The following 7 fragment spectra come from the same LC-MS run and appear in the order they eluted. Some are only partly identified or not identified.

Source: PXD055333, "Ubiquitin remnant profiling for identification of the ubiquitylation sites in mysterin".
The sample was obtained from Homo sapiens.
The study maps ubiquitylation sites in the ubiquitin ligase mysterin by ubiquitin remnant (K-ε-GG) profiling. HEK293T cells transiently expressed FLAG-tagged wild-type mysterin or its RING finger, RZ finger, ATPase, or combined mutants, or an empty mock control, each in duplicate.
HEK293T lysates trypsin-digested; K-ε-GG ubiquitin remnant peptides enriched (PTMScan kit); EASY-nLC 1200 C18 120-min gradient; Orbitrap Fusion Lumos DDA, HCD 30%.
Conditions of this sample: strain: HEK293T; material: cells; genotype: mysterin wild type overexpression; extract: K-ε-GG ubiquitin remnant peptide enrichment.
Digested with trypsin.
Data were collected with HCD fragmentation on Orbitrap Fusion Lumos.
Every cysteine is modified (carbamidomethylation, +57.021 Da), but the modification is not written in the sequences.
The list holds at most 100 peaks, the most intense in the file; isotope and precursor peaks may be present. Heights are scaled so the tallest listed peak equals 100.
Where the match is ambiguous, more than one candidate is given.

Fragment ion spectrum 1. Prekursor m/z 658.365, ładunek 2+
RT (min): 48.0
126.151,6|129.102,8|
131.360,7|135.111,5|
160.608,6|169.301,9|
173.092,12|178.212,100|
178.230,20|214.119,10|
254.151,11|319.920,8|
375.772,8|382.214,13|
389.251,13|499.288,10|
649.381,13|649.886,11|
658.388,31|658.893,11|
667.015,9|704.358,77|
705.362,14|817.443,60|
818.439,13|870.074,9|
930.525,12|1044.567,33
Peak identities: 389.25 y2, 704.36 y5, 817.44 y6, 930.53 y7, 1044.57 y8, 173.09 b2, 499.29 b5, 129.10 y1-H2O, 254.15 b3-H2O, 214.12 internal-VN, 705.36 y5+i, 818.44 y6+i
Shortlist: {"ATVNLLGEEK[GG]K": 0.98}
Cleavages seen: 6 of 10; Stretches of unproven order: A1-T2, G7-E9, K10-K11

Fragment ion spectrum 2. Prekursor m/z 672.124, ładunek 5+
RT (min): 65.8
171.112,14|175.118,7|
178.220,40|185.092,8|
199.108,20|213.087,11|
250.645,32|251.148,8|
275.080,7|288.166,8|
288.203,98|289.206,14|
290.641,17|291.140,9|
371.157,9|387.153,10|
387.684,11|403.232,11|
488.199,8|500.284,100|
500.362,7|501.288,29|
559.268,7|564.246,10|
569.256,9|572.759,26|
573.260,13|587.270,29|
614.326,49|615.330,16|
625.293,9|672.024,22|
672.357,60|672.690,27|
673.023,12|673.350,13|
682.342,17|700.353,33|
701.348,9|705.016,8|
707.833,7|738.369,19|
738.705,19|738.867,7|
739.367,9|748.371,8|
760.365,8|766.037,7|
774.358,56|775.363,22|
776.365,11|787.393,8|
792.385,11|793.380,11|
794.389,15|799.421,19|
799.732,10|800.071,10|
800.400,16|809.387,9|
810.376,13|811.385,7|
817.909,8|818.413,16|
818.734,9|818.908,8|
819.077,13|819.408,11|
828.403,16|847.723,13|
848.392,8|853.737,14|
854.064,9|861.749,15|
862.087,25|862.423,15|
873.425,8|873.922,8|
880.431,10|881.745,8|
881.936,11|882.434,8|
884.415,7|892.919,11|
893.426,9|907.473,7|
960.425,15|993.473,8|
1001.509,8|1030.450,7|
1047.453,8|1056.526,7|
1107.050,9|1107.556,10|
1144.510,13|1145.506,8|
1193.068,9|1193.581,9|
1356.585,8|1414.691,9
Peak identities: 175.12 y1, 288.20 y2, 403.23 y3, 500.28 y4, 250.65 y4²⁺, 614.33 y5, 774.36 y6, 387.68 y6²⁺, 960.43 y8, 1047.45 y9, 1144.51 y10, 572.76 y10²⁺, 1356.59 y12, 766.04 y19³⁺, 199.11 b2, 488.20 b5, 587.27 b6, 700.35 b7, 799.42 b8, 1107.05 b19²⁺, 738.37 b19³⁺, 799.73 b21³⁺, 818.73 b22³⁺, 861.75 b23³⁺, 564.25 y10-NH3²⁺, 569.26 b6-H2O, 682.34 b7-H2O, 787.39 b14-NH3²⁺, 171.11 a2, 672.36 a7, 185.09 internal-PS, 213.09 internal-PD, 275.08 internal-CN, 371.16 internal-PSGE, 387.15 internal-PSSD, 251.15 y4²⁺+i, 289.21 y2+i, 501.29 y4+i, 573.26 y10²⁺+i, 615.33 y5+i, 738.71 b19³⁺+i, 775.36 y6+i, 776.37 y6+2i, 800.07 b21³⁺+i, 800.40 b21³⁺+2i, 862.09 b23³⁺+i, 862.42 b23³⁺+2i, 1107.56 b19²⁺+i, 1145.51 y10+i
Shortlist: {"TPSSDVLVFDYTKHPAK[GG]PDPSGECNPDLR": 0.90, "TPSSDVLVFDYTK[GG]HPAKPDPSGECNPDLR": 0.10}
Cleavages seen: 17 of 28; Stretches of unproven order: T1-P2, S3-D5, F9-D10, Y11-K17, P18-D19

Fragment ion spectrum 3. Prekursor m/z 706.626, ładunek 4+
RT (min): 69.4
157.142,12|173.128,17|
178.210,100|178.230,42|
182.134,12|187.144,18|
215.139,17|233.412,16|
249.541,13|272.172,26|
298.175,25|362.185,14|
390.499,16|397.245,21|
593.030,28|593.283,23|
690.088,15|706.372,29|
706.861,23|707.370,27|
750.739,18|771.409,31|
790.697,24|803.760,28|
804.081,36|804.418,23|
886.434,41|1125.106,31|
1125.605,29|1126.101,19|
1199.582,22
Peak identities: 272.17 y2, 771.41 y6, 886.43 y7, 1125.11 y19²⁺, 803.76 y20³⁺, 215.14 b2, 298.18 b3-H2O, 397.25 b4-H2O, 187.14 a2, 1125.61 y19²⁺+i, 1126.10 y19²⁺+2i
Shortlist: {"LTTVCPTVKPQTQGLAK[GG]DAWEIPR": 0.80, "LTTVCPTVK[GG]PQTQGLAKDAWEIPR": 0.10}

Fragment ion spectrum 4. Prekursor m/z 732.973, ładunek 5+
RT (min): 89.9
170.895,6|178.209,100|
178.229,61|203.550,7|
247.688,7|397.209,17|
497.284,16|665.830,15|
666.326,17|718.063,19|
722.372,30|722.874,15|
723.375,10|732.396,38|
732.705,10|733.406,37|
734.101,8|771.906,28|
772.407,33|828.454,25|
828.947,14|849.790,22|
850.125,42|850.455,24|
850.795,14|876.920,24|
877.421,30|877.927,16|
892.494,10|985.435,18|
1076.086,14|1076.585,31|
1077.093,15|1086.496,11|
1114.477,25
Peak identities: 665.83 y10²⁺, 722.37 y11²⁺, 771.91 y12²⁺, 828.45 y13²⁺, 1076.09 y18²⁺, 849.79 y22³⁺, 985.44 b9, 1114.48 b10, 397.21 internal-EPGL, 666.33 y10²⁺+i, 722.87 y11²⁺+i, 723.38 y11²⁺+2i, 772.41 y12²⁺+i, 850.13 y22³⁺+i, 850.46 y22³⁺+2i, 850.80 y22³⁺+3i, 1076.59 y18²⁺+i, 1077.09 y18²⁺+2i
Shortlist: {"ITFHGEGDQEPGLEPGDIIIVLDQK[GG]DHAVFTR": 0.60}

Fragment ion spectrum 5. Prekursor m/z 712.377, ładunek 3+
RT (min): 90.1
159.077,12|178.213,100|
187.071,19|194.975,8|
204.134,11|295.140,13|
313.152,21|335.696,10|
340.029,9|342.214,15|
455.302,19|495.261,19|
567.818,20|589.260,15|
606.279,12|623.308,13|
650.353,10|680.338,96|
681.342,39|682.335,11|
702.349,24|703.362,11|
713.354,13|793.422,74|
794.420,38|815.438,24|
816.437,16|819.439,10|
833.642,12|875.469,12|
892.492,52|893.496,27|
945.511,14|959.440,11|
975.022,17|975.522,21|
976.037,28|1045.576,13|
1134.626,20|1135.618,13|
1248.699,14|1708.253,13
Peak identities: 204.13 y2, 495.26 y5, 623.31 y6, 680.34 y7, 793.42 y8, 892.49 y9, 1134.63 y10, 567.82 y10²⁺, 975.02 y17²⁺, 650.35 y17³⁺, 187.07 b2, 606.28 y6-NH3, 875.47 y9-NH3, 159.08 a2, 295.14 internal-PSQ-H2O, 313.15 internal-PSQ, 342.21 internal-K[GG]V, 589.26 internal-PSQFE, 702.35 internal-PSQFEL, 681.34 y7+i, 794.42 y8+i, 893.50 y9+i, 975.52 y17²⁺+i
Shortlist: {"ADPSQFELLK[GG]VLGQGSFGK": 0.90}
Cleavages seen: 8 of 18; Stretches of unproven order: A1-D2, P3-L9, G15-F17, G18-K19

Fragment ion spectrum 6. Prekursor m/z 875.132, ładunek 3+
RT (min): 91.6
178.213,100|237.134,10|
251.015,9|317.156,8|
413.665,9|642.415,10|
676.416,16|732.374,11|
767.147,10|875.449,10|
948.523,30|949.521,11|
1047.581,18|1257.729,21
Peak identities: 948.52 y7, 1047.58 y8, 1257.73 y10, 237.13 b2, 676.42 b7, 732.37 b14²⁺, 949.52 y7+i
Shortlist: {"VHAVIGVLMDDTDPLVTVMK[GG]VEK": 0.85}
Cleavages seen: 6 of 22; Stretches of unproven order: V1-H2, A3-V7, L8-D13, T17-K23

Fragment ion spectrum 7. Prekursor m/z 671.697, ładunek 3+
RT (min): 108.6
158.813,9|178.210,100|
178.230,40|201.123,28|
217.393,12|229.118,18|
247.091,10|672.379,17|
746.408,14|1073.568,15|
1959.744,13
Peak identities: 746.41 y5, 1073.57 y8, 229.12 b2, 201.12 a2
Shortlist: {"DLADELALVDVIEDK[GG]LK": 0.55}